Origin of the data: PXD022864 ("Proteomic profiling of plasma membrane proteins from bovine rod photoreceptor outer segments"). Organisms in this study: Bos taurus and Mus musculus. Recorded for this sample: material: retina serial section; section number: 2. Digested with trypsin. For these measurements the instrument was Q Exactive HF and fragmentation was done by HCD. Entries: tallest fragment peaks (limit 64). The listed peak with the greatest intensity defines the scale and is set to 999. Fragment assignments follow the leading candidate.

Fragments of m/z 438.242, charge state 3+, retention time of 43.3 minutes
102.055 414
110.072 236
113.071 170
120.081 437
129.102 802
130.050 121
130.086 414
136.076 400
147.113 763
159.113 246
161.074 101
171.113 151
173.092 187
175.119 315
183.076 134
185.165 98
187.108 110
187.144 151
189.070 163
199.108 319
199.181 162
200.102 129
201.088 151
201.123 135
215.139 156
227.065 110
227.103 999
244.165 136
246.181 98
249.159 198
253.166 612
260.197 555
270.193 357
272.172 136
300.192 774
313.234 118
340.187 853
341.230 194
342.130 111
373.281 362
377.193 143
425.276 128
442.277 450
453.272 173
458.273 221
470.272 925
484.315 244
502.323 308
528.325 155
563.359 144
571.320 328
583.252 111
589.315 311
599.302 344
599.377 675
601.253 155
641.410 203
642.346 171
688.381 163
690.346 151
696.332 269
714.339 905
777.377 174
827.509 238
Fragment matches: y_1 +K (147.113), y_2 +L (260.197), y_3 +I (373.281), y_3²⁺ (187.144), y_4 +E (502.323), y_5 +P (599.377), y_5²⁺ (300.192), b_2 +LR (270.193), b_3 +A (341.230), b_4 +E (470.272), b_6 +ED (714.339), y_1-H2O (129.102), y_1-NH3 (130.086), y_4-H2O (484.315), b_2-NH3 (253.166), b_6-H2O (696.332), a_3 (313.234), a_4 (442.277), internal PEI (340.187), internal EDP (342.130), internal PEIL (453.272), imm. E (102.055)
Candidates, best first:
- LRAEEDPEILK 0.99
Modified residues: none; Formula: C57H97N15O20; Calculated mass: 1311.7034 Da; Matched intensity: 54%; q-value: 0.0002; Source protein: Retinitis pigmentosa 1-like 1 protein (Rp1l1, Q8CGM2)